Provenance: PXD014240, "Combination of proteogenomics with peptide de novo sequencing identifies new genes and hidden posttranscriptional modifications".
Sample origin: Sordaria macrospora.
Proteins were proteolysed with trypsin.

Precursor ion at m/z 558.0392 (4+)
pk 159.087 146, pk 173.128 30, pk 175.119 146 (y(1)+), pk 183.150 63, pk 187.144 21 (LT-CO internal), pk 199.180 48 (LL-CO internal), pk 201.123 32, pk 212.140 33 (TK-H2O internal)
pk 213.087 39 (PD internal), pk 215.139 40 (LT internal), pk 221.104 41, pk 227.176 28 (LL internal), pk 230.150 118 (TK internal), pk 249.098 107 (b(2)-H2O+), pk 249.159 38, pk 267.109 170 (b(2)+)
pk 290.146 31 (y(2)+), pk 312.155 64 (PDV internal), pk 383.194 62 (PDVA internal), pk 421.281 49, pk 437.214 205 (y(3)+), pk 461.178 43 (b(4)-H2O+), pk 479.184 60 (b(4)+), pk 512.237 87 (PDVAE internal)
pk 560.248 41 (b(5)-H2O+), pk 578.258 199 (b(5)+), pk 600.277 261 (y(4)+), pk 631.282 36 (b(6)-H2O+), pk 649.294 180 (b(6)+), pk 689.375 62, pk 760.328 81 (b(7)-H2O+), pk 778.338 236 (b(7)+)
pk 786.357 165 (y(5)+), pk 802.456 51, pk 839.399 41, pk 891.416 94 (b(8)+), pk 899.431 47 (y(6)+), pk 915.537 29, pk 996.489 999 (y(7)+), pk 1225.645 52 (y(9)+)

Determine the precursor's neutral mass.
The expression (m/z − 1.00728) × 4 evaluates to 2228.128 Da.

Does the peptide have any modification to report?
No, none to report.

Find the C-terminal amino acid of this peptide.
Arginine, R.

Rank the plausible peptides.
{"EHPDVAELLTKPIWYFDR": 0.99}

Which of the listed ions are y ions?
y1, y2, y3, y4, y5, y6, y7 and y9.

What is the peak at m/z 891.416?
That's b(8)+ at m/z 891.416, in other words the first 8 residues (EHPDVAEL), charge 1+.